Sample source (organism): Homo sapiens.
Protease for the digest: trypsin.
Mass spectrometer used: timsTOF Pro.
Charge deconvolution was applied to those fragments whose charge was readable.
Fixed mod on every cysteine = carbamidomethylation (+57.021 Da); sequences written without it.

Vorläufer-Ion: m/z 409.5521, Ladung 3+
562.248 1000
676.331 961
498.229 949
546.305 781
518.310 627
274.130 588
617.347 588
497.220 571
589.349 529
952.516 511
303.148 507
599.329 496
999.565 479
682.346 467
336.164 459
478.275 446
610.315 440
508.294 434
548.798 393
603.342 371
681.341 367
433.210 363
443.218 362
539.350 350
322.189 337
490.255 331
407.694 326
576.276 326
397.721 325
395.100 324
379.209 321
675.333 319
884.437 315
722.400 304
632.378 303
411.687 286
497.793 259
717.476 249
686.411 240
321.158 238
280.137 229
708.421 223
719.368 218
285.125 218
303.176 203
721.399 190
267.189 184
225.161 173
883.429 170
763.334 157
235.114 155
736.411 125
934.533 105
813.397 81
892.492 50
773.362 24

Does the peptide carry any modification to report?
No.

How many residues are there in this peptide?
Its length is 11 residues.

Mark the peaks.
303.148  y2
497.220  y4
610.315  y5
681.341  y6
397.721  y7^2
336.164  b3
546.305  b5
617.347  b6
599.329  b6-H2O
518.310  a5
589.349  a6
379.209  int. ALGH

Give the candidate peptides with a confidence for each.
HPTPLALGHFH (99%)

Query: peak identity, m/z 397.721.
The ion observed at m/z 397.721 is y7^2. It represents the last 7 residues (LALGHFH), charge 2+.

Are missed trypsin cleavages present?
No missed sites.

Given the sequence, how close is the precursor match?
Since the calculated m/z is 409.5525, the error works out to -0.9 ppm.